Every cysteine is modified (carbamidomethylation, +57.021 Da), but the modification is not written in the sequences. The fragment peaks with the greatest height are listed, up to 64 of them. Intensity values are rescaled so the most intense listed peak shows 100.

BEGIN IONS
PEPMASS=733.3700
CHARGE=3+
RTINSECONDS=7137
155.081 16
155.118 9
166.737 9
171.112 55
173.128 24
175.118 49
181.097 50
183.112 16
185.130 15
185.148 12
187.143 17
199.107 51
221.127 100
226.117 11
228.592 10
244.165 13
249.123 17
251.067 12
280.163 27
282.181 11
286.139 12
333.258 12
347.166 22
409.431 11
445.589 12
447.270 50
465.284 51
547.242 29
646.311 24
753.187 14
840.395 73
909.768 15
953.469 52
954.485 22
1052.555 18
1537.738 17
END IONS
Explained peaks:
m/z 175.118: y1
m/z 347.166: y3
m/z 547.242: y5
m/z 646.311: y6
m/z 840.395: y8
m/z 953.469: y9
m/z 1052.555: y10
m/z 1537.738: y15
m/z 249.123: b2
m/z 954.485: b19++
m/z 221.127: a2
m/z 171.112: internal-IG
m/z 181.097: internal-PT-H2O
m/z 199.107: internal-PT
m/z 286.139: internal-GEV
Top candidate: TFPTVNPTTGEVIGHVAEGDR isolated at M+1 0.90
Mods: none
Monoisotopic mass: 2196.0811 Da
Matched intensity: 62%
Backbone bonds with an ion: 10 of 20
Protein match: Aldehyde dehydrogenase X, mitochondrial (ALDH1B1, P30837)
Protein's organism: Homo sapiens
Precursor neutral mass: 2197.088 Da (M+1 peak)
Residues the ladder does not order: T1-F2, P3-N6, P7-E11, G14-H15, A17-E18

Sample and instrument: Sample source (organism): Homo sapiens. Experimental condition: material: colon mucosa biopsy (sigmoid); clinical group: ulcerative colitis (non-inflamed tissue); method: nanoLC C18, Q Exactive Plus, positive DDA, label-free. Protein cleavage by trypsin. Fragmentation method: HCD.